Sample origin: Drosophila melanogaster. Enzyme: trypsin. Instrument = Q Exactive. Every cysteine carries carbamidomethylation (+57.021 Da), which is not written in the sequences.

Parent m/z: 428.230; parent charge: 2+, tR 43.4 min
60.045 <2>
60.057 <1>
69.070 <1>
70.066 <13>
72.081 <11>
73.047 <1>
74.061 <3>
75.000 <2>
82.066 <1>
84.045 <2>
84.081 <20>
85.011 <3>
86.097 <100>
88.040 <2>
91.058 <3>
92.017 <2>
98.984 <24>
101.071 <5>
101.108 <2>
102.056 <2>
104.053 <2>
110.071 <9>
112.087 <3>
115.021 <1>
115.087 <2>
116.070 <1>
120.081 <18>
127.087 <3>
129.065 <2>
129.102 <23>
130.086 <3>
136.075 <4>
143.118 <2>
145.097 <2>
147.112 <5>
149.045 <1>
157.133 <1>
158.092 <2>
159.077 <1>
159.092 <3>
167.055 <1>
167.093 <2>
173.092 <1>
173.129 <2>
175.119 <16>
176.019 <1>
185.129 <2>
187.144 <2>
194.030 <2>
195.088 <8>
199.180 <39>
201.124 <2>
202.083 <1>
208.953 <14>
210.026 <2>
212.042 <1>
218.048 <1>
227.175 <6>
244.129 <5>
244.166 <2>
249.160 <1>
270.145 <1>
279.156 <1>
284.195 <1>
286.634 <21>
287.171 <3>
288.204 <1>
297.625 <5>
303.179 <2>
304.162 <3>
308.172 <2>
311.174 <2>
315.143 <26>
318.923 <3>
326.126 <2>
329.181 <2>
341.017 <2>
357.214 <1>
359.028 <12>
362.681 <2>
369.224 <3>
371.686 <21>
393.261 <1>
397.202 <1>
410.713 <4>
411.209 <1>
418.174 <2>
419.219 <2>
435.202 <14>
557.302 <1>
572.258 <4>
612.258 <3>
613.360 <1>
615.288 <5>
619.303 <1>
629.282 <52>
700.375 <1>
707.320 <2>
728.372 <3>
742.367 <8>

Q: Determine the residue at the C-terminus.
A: Arginine [R].

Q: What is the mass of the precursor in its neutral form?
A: Evaluating 2 × (m/z − 1.00728) gives 854.445 Da.

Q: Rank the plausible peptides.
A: LLGHMER
Confidence: high, 99%

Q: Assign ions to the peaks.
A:
- y1, 175.119
- y2, 304.162
- y3, 435.202
- y4, 572.258
- y4++, 286.634
- y5, 629.282
- y5++, 315.143
- y6, 742.367
- y6++, 371.686
- b2, 227.175
- b3, 284.195
- y1-NH3, 158.092
- y3-NH3, 418.174
- y5-NH3, 612.258
- y6-H2O++, 362.681
- a2, 199.180
- prec-H2O++, 419.219
- GH-CO internal, 167.093
- GH internal, 195.088
- LGH internal, 308.172
- GHM internal, 326.126
- imm(E-H2O), 84.045
- imm(L/I), 86.097
- imm(E), 102.056
- imm(M), 104.053
- imm(H), 110.071
- imm(R-NH3), 112.087

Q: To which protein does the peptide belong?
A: AP-3 complex subunit delta (g, P54362), residues 381 to 387; the same sequence is also encoded elsewhere (other genes: 1).

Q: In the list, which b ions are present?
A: b2 and b3.

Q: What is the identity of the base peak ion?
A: The ion at m/z 86.097 is imm(L/I), corresponding to the immonium ion of leucine or isoleucine.